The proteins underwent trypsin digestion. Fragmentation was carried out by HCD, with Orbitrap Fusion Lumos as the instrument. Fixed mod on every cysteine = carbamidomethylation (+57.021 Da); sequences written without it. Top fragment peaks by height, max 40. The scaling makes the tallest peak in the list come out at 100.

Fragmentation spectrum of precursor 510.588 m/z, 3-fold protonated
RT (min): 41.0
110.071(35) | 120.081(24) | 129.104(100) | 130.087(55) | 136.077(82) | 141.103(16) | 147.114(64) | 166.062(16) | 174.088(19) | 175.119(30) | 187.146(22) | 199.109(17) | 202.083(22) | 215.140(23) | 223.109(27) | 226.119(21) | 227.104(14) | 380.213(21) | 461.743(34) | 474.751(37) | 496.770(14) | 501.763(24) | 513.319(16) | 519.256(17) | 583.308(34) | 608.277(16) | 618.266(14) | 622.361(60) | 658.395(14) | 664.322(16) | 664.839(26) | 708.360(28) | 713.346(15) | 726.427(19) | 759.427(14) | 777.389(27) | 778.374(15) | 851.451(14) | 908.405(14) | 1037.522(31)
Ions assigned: {"147.114": "y1 +K", "622.361": "y5", "759.427": "y6 +H", "380.213": "y6^2", "461.743": "y7^2 +Y", "1037.522": "y8 +D", "519.256": "y8^2", "583.308": "y9^2 +K", "664.839": "y10^2 +Y", "708.360": "y11^2 +S", "202.083": "b2 +NS", "608.277": "b5 +YKD", "908.405": "b7 +YH", "129.104": "y1-H2O", "130.087": "y1-NH3", "174.088": "a2", "187.146": "int TL-CO", "215.140": "int TL", "110.071": "H immonium", "120.081": "F immonium", "136.077": "Y immonium"}
Best candidate: NSYKDYHFNTLK
Assignment confidence: 99%
Chemical formula: C70H100N18O21 | Calculated mass: 1528.7310 Da | Matched intensity: 67% | Cleavages seen: 8 of 11 | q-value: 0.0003 | Measured neutral mass: 1528.742 Da | Residues the ladder does not order: F8-L11